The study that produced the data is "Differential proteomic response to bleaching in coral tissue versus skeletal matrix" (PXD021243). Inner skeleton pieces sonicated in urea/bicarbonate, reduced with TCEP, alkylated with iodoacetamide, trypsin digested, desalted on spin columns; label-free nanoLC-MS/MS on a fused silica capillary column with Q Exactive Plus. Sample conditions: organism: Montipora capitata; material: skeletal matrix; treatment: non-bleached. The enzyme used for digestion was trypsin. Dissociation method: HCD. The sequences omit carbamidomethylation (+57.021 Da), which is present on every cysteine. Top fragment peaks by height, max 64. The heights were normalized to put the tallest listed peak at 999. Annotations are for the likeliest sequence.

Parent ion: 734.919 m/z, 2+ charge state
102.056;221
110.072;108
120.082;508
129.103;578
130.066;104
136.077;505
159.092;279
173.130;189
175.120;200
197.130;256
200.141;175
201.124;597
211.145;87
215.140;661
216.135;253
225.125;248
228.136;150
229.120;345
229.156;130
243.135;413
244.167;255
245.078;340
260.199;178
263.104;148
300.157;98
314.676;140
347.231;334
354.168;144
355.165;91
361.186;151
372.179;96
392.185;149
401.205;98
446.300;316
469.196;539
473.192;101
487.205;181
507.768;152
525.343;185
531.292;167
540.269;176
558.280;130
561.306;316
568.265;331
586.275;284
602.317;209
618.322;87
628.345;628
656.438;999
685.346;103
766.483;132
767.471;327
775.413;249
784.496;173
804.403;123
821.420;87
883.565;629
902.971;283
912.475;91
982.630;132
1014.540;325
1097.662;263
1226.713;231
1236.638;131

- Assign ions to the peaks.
  656.438 (y6) | 215.140 (a2) | 883.565 (y8) | 469.196 (b4-H2O) | 243.135 (b2) | 245.078 (int. ED) | 347.231 (y3) | 568.265 (b5-H2O) | 767.471 (y7-NH3) | 446.300 (y4) | 586.275 (b5) | 1097.662 (y10) | 216.135 (int. SK) | 225.125 (b2-H2O) | 1226.713 (y11) | 102.056 (a1) | 525.343 (int. PIVSK) | 487.205 (b4) | 260.199 (y2) | 200.141 (int. VQ-CO) | 784.496 (y7) | 228.136 (int. VQ) | 354.168 (b3-H2O) | 766.483 (y7-H2O) | 982.630 (y9) | 558.280 (a5) | 685.346 (b6) | 372.179 (b3) | 211.145 (int. PI)

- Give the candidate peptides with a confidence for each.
  ELEDVVQPIVSKL
How sure: very strong

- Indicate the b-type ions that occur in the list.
  b2, b3, b4, b5 and b6.

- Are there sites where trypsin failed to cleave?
  Yes; the enzyme missed 1, after K12.

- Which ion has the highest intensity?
  The ion y6 gives the peak at m/z 656.438; it corresponds to the last 6 residues (PIVSKL), charge 1+.